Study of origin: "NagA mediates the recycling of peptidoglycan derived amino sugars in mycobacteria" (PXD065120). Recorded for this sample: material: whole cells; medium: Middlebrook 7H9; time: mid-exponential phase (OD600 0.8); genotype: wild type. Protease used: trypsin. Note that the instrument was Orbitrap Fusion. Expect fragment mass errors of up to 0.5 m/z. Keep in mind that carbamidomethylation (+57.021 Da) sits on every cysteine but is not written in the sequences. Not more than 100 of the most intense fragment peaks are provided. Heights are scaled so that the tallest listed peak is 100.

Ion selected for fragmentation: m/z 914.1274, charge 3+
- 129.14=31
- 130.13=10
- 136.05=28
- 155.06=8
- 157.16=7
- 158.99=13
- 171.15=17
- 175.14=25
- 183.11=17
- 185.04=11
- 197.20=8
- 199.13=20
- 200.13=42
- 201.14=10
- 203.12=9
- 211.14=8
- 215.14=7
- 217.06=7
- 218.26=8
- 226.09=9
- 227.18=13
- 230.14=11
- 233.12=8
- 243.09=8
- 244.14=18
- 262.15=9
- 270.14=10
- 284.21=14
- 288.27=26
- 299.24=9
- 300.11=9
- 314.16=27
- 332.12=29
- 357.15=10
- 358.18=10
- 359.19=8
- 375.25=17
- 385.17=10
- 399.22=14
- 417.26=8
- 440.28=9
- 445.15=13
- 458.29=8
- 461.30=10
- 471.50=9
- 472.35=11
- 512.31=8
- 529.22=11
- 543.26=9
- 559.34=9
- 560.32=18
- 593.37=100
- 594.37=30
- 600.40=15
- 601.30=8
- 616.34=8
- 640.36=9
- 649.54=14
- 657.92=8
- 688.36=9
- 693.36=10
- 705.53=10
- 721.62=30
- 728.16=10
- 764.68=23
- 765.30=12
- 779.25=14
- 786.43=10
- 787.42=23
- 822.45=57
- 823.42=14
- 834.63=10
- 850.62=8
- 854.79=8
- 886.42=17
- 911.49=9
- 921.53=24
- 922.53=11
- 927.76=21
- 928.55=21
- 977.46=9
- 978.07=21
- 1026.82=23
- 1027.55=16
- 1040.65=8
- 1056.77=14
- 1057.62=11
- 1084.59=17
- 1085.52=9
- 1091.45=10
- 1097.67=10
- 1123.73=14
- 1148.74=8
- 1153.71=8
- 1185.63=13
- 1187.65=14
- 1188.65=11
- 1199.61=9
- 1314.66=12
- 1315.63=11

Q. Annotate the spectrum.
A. immonium Y 136.05, y1-H2O 157.16, y1 175.14, b2-H2O 185.04, b2 203.12, b3-H2O 314.16, b3 332.12, a4 417.26, b4 445.15, y8²⁺ 461.30, b9²⁺ 472.35, b5 560.32, y5 593.37, y5 isotope 594.37, b6 688.36, y12²⁺ 693.36, y13²⁺ or y6 721.62, b7 787.42, y7 822.45, y7 isotope 823.42, b8 886.42, y8 921.53, y8 isotope 922.53, y18²⁺ 977.46, y9 1084.59, y9 isotope 1085.52, y21²⁺ 1148.74, b11 1185.63, y10 1199.61, y11 1314.66, y11 isotope 1315.63

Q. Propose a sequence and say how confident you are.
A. DSEIDKVVGLELGADDYVTKPYSAR
Probability: 0.99

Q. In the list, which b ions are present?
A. b2, b3, b4, b5, b6, b7, b8, b9 and b11.

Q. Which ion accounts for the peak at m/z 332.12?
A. Peak at m/z 332.12, assigned b3: the first 3 residues (DSE), charge 1+.

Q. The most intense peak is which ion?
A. m/z 593.37 corresponds to y5, i.e. the last 5 residues (PYSAR), charge 1+.